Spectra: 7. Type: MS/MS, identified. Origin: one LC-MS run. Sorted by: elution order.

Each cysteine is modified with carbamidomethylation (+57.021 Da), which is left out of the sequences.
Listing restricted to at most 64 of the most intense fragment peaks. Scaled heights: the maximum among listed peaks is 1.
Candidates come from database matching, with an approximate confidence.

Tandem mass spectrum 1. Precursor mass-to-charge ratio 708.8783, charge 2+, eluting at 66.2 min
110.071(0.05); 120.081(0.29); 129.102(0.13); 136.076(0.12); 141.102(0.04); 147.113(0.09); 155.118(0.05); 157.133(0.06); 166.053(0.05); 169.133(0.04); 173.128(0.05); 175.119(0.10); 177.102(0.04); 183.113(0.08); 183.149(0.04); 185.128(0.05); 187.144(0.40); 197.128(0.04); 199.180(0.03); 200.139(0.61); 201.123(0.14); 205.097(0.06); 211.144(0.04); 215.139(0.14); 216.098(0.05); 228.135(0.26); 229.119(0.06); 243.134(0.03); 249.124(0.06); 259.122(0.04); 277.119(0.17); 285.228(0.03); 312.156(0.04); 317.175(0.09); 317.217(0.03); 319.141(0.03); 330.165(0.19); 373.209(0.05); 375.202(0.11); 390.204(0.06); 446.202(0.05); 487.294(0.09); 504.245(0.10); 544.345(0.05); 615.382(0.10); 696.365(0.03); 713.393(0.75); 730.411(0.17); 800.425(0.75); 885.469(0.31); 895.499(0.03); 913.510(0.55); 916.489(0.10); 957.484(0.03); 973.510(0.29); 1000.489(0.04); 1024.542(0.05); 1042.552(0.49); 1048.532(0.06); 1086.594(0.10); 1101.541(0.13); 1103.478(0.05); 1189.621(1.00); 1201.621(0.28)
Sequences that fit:
1) NIFELSPEGALAR (high)
Chemical formula: C63H101N17O20 | Order not shown by the fragments: N1-I2, P7-E8, G9-A12
Marked peaks:
110.071(0.05) [unassigned]; 120.081(0.29) [immonium F]; 129.102(0.13) [unassigned]; 136.076(0.12) [unassigned]; 141.102(0.04) [unassigned]; 147.113(0.09) [unassigned]; 155.118(0.05) [unassigned]; 157.133(0.06) [internal AL-CO]; 166.053(0.05) [unassigned]; 169.133(0.04) [unassigned]; 173.128(0.05) [internal LS-CO]; 175.119(0.10) [y1]; 177.102(0.04) [unassigned]; 183.113(0.08) [internal LS-H2O]; 183.149(0.04) [unassigned]; 185.128(0.05) [internal AL]; 187.144(0.40) [unassigned]; 197.128(0.04) [unassigned]; 199.180(0.03) [unassigned]; 200.139(0.61) [a2]; 201.123(0.14) [internal LS]; 205.097(0.06) [unassigned]; 211.144(0.04) [unassigned]; 215.139(0.14) [internal EL-CO]; 216.098(0.05) [unassigned]; 228.135(0.26) [b2]; 229.119(0.06) [unassigned]; 243.134(0.03) [internal EL]; 249.124(0.06) [internal FE-CO]; 259.122(0.04) [unassigned]; 277.119(0.17) [internal FE]; 285.228(0.03) [unassigned]; 312.156(0.04) [internal ELS-H2O]; 317.175(0.09) [unassigned]; 317.217(0.03) [unassigned]; 319.141(0.03) [unassigned]; 330.165(0.19) [internal ELS]; 373.209(0.05) [unassigned]; 375.202(0.11) [b3]; 390.204(0.06) [internal IFE]; 446.202(0.05) [unassigned]; 487.294(0.09) [y5]; 504.245(0.10) [b4]; 544.345(0.05) [unassigned]; 615.382(0.10) [unassigned]; 696.365(0.03) [y7-NH3]; 713.393(0.75) [y7]; 730.411(0.17) [unassigned]; 800.425(0.75) [y8]; 885.469(0.31) [unassigned]; 895.499(0.03) [y9-H2O]; 913.510(0.55) [y9]; 916.489(0.10) [unassigned]; 957.484(0.03) [unassigned]; 973.510(0.29) [unassigned]; 1000.489(0.04) [unassigned]; 1024.542(0.05) [y10-H2O]; 1042.552(0.49) [y10]; 1048.532(0.06) [unassigned]; 1086.594(0.10) [unassigned]; 1101.541(0.13) [unassigned]; 1103.478(0.05) [unassigned]; 1189.621(1.00) [y11]; 1201.621(0.28) [unassigned]

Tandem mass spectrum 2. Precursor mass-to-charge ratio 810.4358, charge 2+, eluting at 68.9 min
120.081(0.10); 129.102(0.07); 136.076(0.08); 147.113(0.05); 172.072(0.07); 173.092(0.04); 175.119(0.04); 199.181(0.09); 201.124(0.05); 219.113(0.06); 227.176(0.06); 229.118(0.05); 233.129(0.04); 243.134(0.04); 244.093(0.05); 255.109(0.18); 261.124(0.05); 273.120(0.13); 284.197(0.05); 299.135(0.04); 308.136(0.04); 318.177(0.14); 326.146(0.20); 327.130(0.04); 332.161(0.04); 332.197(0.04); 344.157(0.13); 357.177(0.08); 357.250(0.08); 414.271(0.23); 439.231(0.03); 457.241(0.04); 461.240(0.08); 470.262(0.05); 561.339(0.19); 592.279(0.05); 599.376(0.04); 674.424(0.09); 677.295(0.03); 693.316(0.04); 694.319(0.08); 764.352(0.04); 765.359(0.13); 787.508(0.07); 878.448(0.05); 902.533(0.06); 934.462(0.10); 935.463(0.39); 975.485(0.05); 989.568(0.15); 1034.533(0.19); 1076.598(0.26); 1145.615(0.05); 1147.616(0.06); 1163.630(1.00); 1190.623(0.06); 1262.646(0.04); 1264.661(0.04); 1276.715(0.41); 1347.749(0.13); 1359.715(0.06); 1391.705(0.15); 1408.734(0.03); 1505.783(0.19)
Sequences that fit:
1) GNTAISSSDLLFGPLK (high)
Chemical formula: C72H118N18O24 | Order not shown by the fragments: G1-N2, P14-L15
Marked peaks:
120.081(0.10) [immonium F]; 129.102(0.07) [y1-H2O]; 136.076(0.08) [unassigned]; 147.113(0.05) [y1]; 172.072(0.07) [b2]; 173.092(0.04) [internal TA]; 175.119(0.04) [unassigned]; 199.181(0.09) [internal LL-CO]; 201.124(0.05) [internal IS]; 219.113(0.06) [unassigned]; 227.176(0.06) [internal LL]; 229.118(0.05) [internal DL]; 233.129(0.04) [unassigned]; 243.134(0.04) [unassigned]; 244.093(0.05) [unassigned]; 255.109(0.18) [b3-H2O]; 261.124(0.05) [unassigned]; 273.120(0.13) [b3]; 284.197(0.05) [unassigned]; 299.135(0.04) [unassigned]; 308.136(0.04) [unassigned]; 318.177(0.14) [unassigned]; 326.146(0.20) [b4-H2O]; 327.130(0.04) [b4-NH3]; 332.161(0.04) [unassigned]; 332.197(0.04) [unassigned]; 344.157(0.13) [b4]; 357.177(0.08) [unassigned]; 357.250(0.08) [y3]; 414.271(0.23) [y4]; 439.231(0.03) [b5-H2O]; 457.241(0.04) [b5]; 461.240(0.08) [unassigned]; 470.262(0.05) [unassigned]; 561.339(0.19) [y5]; 592.279(0.05) [unassigned]; 599.376(0.04) [unassigned]; 674.424(0.09) [y6]; 677.295(0.03) [unassigned]; 693.316(0.04) [unassigned]; 694.319(0.08) [unassigned]; 764.352(0.04) [unassigned]; 765.359(0.13) [unassigned]; 787.508(0.07) [y7]; 878.448(0.05) [unassigned]; 902.533(0.06) [y8]; 934.462(0.10) [unassigned]; 935.463(0.39) [unassigned]; 975.485(0.05) [unassigned]; 989.568(0.15) [y9]; 1034.533(0.19) [unassigned]; 1076.598(0.26) [y10]; 1145.615(0.05) [y11-H2O]; 1147.616(0.06) [unassigned]; 1163.630(1.00) [y11]; 1190.623(0.06) [unassigned]; 1262.646(0.04) [unassigned]; 1264.661(0.04) [unassigned]; 1276.715(0.41) [y12]; 1347.749(0.13) [y13]; 1359.715(0.06) [unassigned]; 1391.705(0.15) [unassigned]; 1408.734(0.03) [unassigned]; 1505.783(0.19) [unassigned]

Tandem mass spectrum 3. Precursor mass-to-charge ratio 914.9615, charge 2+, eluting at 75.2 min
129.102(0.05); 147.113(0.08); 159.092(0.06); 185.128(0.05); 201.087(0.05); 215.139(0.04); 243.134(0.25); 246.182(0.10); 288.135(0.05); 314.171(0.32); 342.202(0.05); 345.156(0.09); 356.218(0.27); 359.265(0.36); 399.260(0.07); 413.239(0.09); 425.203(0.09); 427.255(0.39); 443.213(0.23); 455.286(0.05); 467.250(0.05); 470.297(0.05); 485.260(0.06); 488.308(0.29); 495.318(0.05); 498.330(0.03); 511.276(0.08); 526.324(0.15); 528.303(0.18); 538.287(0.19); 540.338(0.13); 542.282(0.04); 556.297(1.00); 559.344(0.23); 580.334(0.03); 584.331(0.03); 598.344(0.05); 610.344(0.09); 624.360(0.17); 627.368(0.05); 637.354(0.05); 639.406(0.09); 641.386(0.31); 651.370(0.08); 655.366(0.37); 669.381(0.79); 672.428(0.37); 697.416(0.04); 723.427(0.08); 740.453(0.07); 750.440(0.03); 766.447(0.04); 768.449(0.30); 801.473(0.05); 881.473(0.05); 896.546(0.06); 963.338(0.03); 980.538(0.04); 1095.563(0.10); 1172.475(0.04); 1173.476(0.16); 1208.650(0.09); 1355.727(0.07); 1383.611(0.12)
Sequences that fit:
1) SAWEFIDVDTLYTLR (fairly high)
Chemical formula: C85H125N19O26 | Order not shown by the fragments: S1-W3, T10-R15
Marked peaks:
129.102(0.05) [unassigned]; 147.113(0.08) [unassigned]; 159.092(0.06) [immonium W]; 185.128(0.05) [unassigned]; 201.087(0.05) [unassigned]; 215.139(0.04) [unassigned]; 243.134(0.25) [unassigned]; 246.182(0.10) [unassigned]; 288.135(0.05) [unassigned]; 314.171(0.32) [unassigned]; 342.202(0.05) [unassigned]; 345.156(0.09) [b3]; 356.218(0.27) [unassigned]; 359.265(0.36) [unassigned]; 399.260(0.07) [unassigned]; 413.239(0.09) [unassigned]; 425.203(0.09) [unassigned]; 427.255(0.39) [unassigned]; 443.213(0.23) [unassigned]; 455.286(0.05) [unassigned]; 467.250(0.05) [unassigned]; 470.297(0.05) [unassigned]; 485.260(0.06) [unassigned]; 488.308(0.29) [unassigned]; 495.318(0.05) [unassigned]; 498.330(0.03) [unassigned]; 511.276(0.08) [unassigned]; 526.324(0.15) [unassigned]; 528.303(0.18) [unassigned]; 538.287(0.19) [unassigned]; 540.338(0.13) [unassigned]; 542.282(0.04) [unassigned]; 556.297(1.00) [unassigned]; 559.344(0.23) [unassigned]; 580.334(0.03) [unassigned]; 584.331(0.03) [unassigned]; 598.344(0.05) [unassigned]; 610.344(0.09) [unassigned]; 624.360(0.17) [unassigned]; 627.368(0.05) [unassigned]; 637.354(0.05) [unassigned]; 639.406(0.09) [unassigned]; 641.386(0.31) [unassigned]; 651.370(0.08) [unassigned]; 655.366(0.37) [unassigned]; 669.381(0.79) [unassigned]; 672.428(0.37) [unassigned]; 697.416(0.04) [unassigned]; 723.427(0.08) [unassigned]; 740.453(0.07) [unassigned]; 750.440(0.03) [unassigned]; 766.447(0.04) [y6]; 768.449(0.30) [unassigned]; 801.473(0.05) [unassigned]; 881.473(0.05) [y7]; 896.546(0.06) [unassigned]; 963.338(0.03) [unassigned]; 980.538(0.04) [y8]; 1095.563(0.10) [y9]; 1172.475(0.04) [unassigned]; 1173.476(0.16) [unassigned]; 1208.650(0.09) [y10]; 1355.727(0.07) [y11]; 1383.611(0.12) [unassigned]

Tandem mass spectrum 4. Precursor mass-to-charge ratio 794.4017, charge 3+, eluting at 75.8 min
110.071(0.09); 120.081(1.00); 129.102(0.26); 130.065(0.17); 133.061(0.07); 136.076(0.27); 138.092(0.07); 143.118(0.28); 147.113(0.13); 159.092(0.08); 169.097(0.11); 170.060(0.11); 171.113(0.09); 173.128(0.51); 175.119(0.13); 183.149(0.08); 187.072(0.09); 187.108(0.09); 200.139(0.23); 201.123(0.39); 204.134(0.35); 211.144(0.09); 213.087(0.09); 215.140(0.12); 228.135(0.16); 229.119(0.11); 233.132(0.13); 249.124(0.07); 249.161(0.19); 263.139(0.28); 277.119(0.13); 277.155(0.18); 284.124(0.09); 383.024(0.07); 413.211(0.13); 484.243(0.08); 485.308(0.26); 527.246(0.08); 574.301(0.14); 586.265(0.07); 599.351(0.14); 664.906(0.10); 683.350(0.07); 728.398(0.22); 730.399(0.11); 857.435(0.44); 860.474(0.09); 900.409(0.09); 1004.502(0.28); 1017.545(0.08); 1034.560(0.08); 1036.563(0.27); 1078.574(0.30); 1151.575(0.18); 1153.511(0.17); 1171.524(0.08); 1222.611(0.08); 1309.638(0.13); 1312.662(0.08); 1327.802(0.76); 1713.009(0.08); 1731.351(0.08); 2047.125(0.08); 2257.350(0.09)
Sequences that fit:
1) SIVDSITGEGLSAFFEENPAIGK (high)
Chemical formula: C106H165N25O37 | Order not shown by the fragments: S1-I2, V3-L11, P19-I21
Marked peaks:
110.071(0.09) [unassigned]; 120.081(1.00) [immonium F]; 129.102(0.26) [y1-H2O]; 130.065(0.17) [unassigned]; 133.061(0.07) [unassigned]; 136.076(0.27) [unassigned]; 138.092(0.07) [unassigned]; 143.118(0.28) [unassigned]; 147.113(0.13) [y1]; 159.092(0.08) [unassigned]; 169.097(0.11) [unassigned]; 170.060(0.11) [unassigned]; 171.113(0.09) [unassigned]; 173.128(0.51) [a2]; 175.119(0.13) [unassigned]; 183.149(0.08) [unassigned]; 187.072(0.09) [unassigned]; 187.108(0.09) [y2-NH3]; 200.139(0.23) [unassigned]; 201.123(0.39) [b2]; 204.134(0.35) [y2]; 211.144(0.09) [unassigned]; 213.087(0.09) [unassigned]; 215.140(0.12) [unassigned]; 228.135(0.16) [unassigned]; 229.119(0.11) [unassigned]; 233.132(0.13) [unassigned]; 249.124(0.07) [unassigned]; 249.161(0.19) [unassigned]; 263.139(0.28) [unassigned]; 277.119(0.13) [unassigned]; 277.155(0.18) [unassigned]; 284.124(0.09) [unassigned]; 383.024(0.07) [unassigned]; 413.211(0.13) [unassigned]; 484.243(0.08) [b5-H2O]; 485.308(0.26) [y5]; 527.246(0.08) [unassigned]; 574.301(0.14) [unassigned]; 586.265(0.07) [unassigned]; 599.351(0.14) [y6]; 664.906(0.10) [unassigned]; 683.350(0.07) [unassigned]; 728.398(0.22) [y7]; 730.399(0.11) [unassigned]; 857.435(0.44) [y8]; 860.474(0.09) [unassigned]; 900.409(0.09) [unassigned]; 1004.502(0.28) [y9]; 1017.545(0.08) [unassigned]; 1034.560(0.08) [unassigned]; 1036.563(0.27) [unassigned]; 1078.574(0.30) [unassigned]; 1151.575(0.18) [y10]; 1153.511(0.17) [unassigned]; 1171.524(0.08) [unassigned]; 1222.611(0.08) [y11]; 1309.638(0.13) [y12]; 1312.662(0.08) [unassigned]; 1327.802(0.76) [unassigned]; 1713.009(0.08) [unassigned]; 1731.351(0.08) [unassigned]; 2047.125(0.08) [unassigned]; 2257.350(0.09) [unassigned]

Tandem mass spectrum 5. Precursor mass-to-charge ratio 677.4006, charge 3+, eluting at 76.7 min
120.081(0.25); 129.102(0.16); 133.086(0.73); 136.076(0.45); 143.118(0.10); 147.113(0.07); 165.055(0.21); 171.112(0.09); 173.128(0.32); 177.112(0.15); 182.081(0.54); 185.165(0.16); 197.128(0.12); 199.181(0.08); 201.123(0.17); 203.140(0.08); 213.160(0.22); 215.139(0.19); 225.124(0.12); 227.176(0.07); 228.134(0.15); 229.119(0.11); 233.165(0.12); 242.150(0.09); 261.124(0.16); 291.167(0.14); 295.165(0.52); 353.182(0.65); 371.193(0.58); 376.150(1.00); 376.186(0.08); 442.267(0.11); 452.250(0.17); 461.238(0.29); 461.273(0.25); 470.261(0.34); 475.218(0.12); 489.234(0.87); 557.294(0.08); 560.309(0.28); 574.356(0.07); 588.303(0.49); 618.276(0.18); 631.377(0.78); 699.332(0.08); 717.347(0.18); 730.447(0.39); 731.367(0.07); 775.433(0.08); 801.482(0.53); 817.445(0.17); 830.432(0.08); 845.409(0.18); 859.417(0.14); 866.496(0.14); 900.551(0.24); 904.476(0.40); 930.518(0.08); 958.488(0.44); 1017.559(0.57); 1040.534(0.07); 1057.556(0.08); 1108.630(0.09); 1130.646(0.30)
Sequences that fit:
1) SIFLDKAEILVAVGLGLGSK (high)
Chemical formula: C94H160N22O27 | Order not shown by the fragments: S1-I2, F3-L4, D5-A7, L15-L17, G18-S19
Marked peaks:
120.081(0.25) [immonium F]; 129.102(0.16) [y1-H2O]; 133.086(0.73) [unassigned]; 136.076(0.45) [unassigned]; 143.118(0.10) [unassigned]; 147.113(0.07) [y1]; 165.055(0.21) [unassigned]; 171.112(0.09) [unassigned]; 173.128(0.32) [a2]; 177.112(0.15) [unassigned]; 182.081(0.54) [unassigned]; 185.165(0.16) [unassigned]; 197.128(0.12) [unassigned]; 199.181(0.08) [unassigned]; 201.123(0.17) [b2]; 203.140(0.08) [unassigned]; 213.160(0.22) [unassigned]; 215.139(0.19) [unassigned]; 225.124(0.12) [unassigned]; 227.176(0.07) [unassigned]; 228.134(0.15) [internal AVG]; 229.119(0.11) [unassigned]; 233.165(0.12) [unassigned]; 242.150(0.09) [unassigned]; 261.124(0.16) [unassigned]; 291.167(0.14) [y3]; 295.165(0.52) [unassigned]; 353.182(0.65) [unassigned]; 371.193(0.58) [unassigned]; 376.150(1.00) [unassigned]; 376.186(0.08) [internal FLD]; 442.267(0.11) [y10-NH3^2]; 452.250(0.17) [unassigned]; 461.238(0.29) [unassigned]; 461.273(0.25) [b4]; 470.261(0.34) [unassigned]; 475.218(0.12) [unassigned]; 489.234(0.87) [unassigned]; 557.294(0.08) [unassigned]; 560.309(0.28) [unassigned]; 574.356(0.07) [y6]; 588.303(0.49) [unassigned]; 618.276(0.18) [unassigned]; 631.377(0.78) [y7]; 699.332(0.08) [unassigned]; 717.347(0.18) [unassigned]; 730.447(0.39) [y8]; 731.367(0.07) [unassigned]; 775.433(0.08) [b7]; 801.482(0.53) [y9]; 817.445(0.17) [unassigned]; 830.432(0.08) [unassigned]; 845.409(0.18) [unassigned]; 859.417(0.14) [unassigned]; 866.496(0.14) [unassigned]; 900.551(0.24) [y10]; 904.476(0.40) [b8]; 930.518(0.08) [unassigned]; 958.488(0.44) [unassigned]; 1017.559(0.57) [b9]; 1040.534(0.07) [unassigned]; 1057.556(0.08) [unassigned]; 1108.630(0.09) [unassigned]; 1130.646(0.30) [b10]

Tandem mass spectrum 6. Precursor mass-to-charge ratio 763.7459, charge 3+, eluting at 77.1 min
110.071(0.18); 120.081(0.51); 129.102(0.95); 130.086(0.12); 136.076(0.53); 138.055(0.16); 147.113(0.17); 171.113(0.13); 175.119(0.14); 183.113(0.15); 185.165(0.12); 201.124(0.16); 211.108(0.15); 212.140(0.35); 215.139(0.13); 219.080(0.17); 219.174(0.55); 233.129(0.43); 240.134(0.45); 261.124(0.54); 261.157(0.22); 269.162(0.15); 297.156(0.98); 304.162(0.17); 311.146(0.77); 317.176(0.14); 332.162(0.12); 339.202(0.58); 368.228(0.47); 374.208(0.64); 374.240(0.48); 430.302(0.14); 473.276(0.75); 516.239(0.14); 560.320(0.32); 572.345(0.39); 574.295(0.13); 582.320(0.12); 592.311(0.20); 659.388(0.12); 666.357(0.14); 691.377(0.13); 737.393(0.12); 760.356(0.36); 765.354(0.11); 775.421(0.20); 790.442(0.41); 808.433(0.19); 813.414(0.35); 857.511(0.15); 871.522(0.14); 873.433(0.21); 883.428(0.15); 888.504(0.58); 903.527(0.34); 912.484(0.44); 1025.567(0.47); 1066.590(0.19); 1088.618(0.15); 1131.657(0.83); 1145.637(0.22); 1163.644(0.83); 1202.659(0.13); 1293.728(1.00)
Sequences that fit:
1) AM[+15.9949]LEDIAILTGGTVITEDLGLK (fairly high)
Chemical formula: C100H173N23O35S | Order not shown by the fragments: A1-M2, E4-D5, I6-A7, L9-T10, T13-V14, T16-D18, L19-L21
Marked peaks:
110.071(0.18) [unassigned]; 120.081(0.51) [unassigned]; 129.102(0.95) [y1-H2O]; 130.086(0.12) [y1-NH3]; 136.076(0.53) [unassigned]; 138.055(0.16) [unassigned]; 147.113(0.17) [y1]; 171.113(0.13) [unassigned]; 175.119(0.14) [unassigned]; 183.113(0.15) [unassigned]; 185.165(0.12) [unassigned]; 201.124(0.16) [unassigned]; 211.108(0.15) [unassigned]; 212.140(0.35) [unassigned]; 215.139(0.13) [unassigned]; 219.080(0.17) [b2]; 219.174(0.55) [unassigned]; 233.129(0.43) [unassigned]; 240.134(0.45) [unassigned]; 261.124(0.54) [unassigned]; 261.157(0.22) [unassigned]; 269.162(0.15) [unassigned]; 297.156(0.98) [unassigned]; 304.162(0.17) [unassigned]; 311.146(0.77) [unassigned]; 317.176(0.14) [unassigned]; 332.162(0.12) [b3]; 339.202(0.58) [unassigned]; 368.228(0.47) [unassigned]; 374.208(0.64) [unassigned]; 374.240(0.48) [unassigned]; 430.302(0.14) [y4]; 473.276(0.75) [unassigned]; 516.239(0.14) [unassigned]; 560.320(0.32) [unassigned]; 572.345(0.39) [unassigned]; 574.295(0.13) [unassigned]; 582.320(0.12) [unassigned]; 592.311(0.20) [unassigned]; 659.388(0.12) [unassigned]; 666.357(0.14) [unassigned]; 691.377(0.13) [unassigned]; 737.393(0.12) [unassigned]; 760.356(0.36) [b7]; 765.354(0.11) [unassigned]; 775.421(0.20) [y7]; 790.442(0.41) [unassigned]; 808.433(0.19) [unassigned]; 813.414(0.35) [unassigned]; 857.511(0.15) [y17^2]; 871.522(0.14) [unassigned]; 873.433(0.21) [b8]; 883.428(0.15) [unassigned]; 888.504(0.58) [y8]; 903.527(0.34) [unassigned]; 912.484(0.44) [unassigned]; 1025.567(0.47) [unassigned]; 1066.590(0.19) [unassigned]; 1088.618(0.15) [y10]; 1131.657(0.83) [unassigned]; 1145.637(0.22) [y11]; 1163.644(0.83) [unassigned]; 1202.659(0.13) [y12]; 1293.728(1.00) [unassigned]

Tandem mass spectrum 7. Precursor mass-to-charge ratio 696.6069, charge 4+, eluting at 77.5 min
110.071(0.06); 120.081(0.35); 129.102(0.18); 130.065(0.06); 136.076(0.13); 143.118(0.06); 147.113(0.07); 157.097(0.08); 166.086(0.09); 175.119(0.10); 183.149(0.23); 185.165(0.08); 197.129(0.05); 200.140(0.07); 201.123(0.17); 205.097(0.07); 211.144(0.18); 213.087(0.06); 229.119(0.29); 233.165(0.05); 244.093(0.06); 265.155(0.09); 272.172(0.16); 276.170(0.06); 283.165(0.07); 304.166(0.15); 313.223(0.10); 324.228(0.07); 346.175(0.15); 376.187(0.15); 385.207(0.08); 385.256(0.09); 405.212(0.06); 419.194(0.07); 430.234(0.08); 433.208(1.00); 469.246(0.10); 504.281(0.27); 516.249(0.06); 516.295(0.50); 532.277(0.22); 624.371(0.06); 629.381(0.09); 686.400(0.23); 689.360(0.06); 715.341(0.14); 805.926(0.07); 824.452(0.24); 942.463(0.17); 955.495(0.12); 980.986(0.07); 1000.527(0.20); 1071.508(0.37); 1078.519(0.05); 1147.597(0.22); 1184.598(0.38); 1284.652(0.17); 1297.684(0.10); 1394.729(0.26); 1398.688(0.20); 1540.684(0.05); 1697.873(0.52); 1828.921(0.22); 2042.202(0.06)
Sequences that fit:
1) AKLPDVEAMMSLVNHFADQGLMLPR (high)
Chemical formula: C122H199N33O35S3 | Order not shown by the fragments: A1-K2, P4-V6, E7-A8, L12-V13, A17-Q19
Marked peaks:
110.071(0.06) [immonium H]; 120.081(0.35) [immonium F]; 129.102(0.18) [unassigned]; 130.065(0.06) [unassigned]; 136.076(0.13) [unassigned]; 143.118(0.06) [unassigned]; 147.113(0.07) [unassigned]; 157.097(0.08) [unassigned]; 166.086(0.09) [unassigned]; 175.119(0.10) [y1]; 183.149(0.23) [internal LP-CO]; 185.165(0.08) [unassigned]; 197.129(0.05) [b4-NH3^2]; 200.140(0.07) [b2]; 201.123(0.17) [internal SL]; 205.097(0.07) [unassigned]; 211.144(0.18) [internal LP]; 213.087(0.06) [internal PD]; 229.119(0.29) [internal VE]; 233.165(0.05) [unassigned]; 244.093(0.06) [internal DQ]; 265.155(0.09) [unassigned]; 272.172(0.16) [y2]; 276.170(0.06) [unassigned]; 283.165(0.07) [unassigned]; 304.166(0.15) [unassigned]; 313.223(0.10) [b3]; 324.228(0.07) [unassigned]; 346.175(0.15) [unassigned]; 376.187(0.15) [unassigned]; 385.207(0.08) [unassigned]; 385.256(0.09) [y3]; 405.212(0.06) [unassigned]; 419.194(0.07) [unassigned]; 430.234(0.08) [unassigned]; 433.208(1.00) [unassigned]; 469.246(0.10) [b9-H2O^2]; 504.281(0.27) [unassigned]; 516.249(0.06) [unassigned]; 516.295(0.50) [y4]; 532.277(0.22) [unassigned]; 624.371(0.06) [b6]; 629.381(0.09) [y5]; 686.400(0.23) [y6]; 689.360(0.06) [unassigned]; 715.341(0.14) [unassigned]; 805.926(0.07) [y14^2]; 824.452(0.24) [b8]; 942.463(0.17) [unassigned]; 955.495(0.12) [b9]; 980.986(0.07) [unassigned]; 1000.527(0.20) [y9]; 1071.508(0.37) [y19-H2O^2]; 1078.519(0.05) [unassigned]; 1147.597(0.22) [y10]; 1184.598(0.38) [unassigned]; 1284.652(0.17) [y11]; 1297.684(0.10) [unassigned]; 1394.729(0.26) [unassigned]; 1398.688(0.20) [y12]; 1540.684(0.05) [unassigned]; 1697.873(0.52) [y15]; 1828.921(0.22) [y16]; 2042.202(0.06) [unassigned]

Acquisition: Digested with trypsin. The instrument was Orbitrap Exploris 480.